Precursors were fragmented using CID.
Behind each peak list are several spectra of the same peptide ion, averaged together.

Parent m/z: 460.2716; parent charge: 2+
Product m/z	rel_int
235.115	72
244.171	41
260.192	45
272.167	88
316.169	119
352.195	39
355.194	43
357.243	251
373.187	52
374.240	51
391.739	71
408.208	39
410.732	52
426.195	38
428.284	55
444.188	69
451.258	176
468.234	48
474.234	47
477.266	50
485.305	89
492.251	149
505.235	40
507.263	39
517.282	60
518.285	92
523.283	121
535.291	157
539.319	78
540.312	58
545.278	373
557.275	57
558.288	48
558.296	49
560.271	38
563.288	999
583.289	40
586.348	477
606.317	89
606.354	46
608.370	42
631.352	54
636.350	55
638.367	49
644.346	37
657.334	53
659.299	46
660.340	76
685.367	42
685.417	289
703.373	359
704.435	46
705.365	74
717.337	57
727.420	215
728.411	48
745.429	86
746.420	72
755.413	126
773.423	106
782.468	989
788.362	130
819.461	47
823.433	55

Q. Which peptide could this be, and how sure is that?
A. HPVTGAPLK, probability 0.99

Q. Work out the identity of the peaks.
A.
563.288 → b6
782.468 → y8
586.348 → y6
545.278 → b6-H2O
685.417 → y7
357.243 → y3
451.258 → precursor-H2O(2+)
535.291 → a6
492.251 → b5
755.413 → b8-H2O
523.283 → internal PVTGAP
316.169 → b3-H2O
773.423 → b8
485.305 → y5
745.429 → a8
660.340 → b7
746.420 → a8+i
235.115 → b2
391.739 → y8(2+)
428.284 → y4
474.234 → b5-H2O
260.192 → y2
355.194 → internal PVTG

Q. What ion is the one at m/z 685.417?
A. m/z 685.417 represents y7, namely the last 7 residues (VTGAPLK), charge 1+.

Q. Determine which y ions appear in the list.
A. y2, y3, y4, y5, y6, y7 and y8.

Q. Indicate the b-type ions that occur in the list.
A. b2, b5, b6, b7 and b8.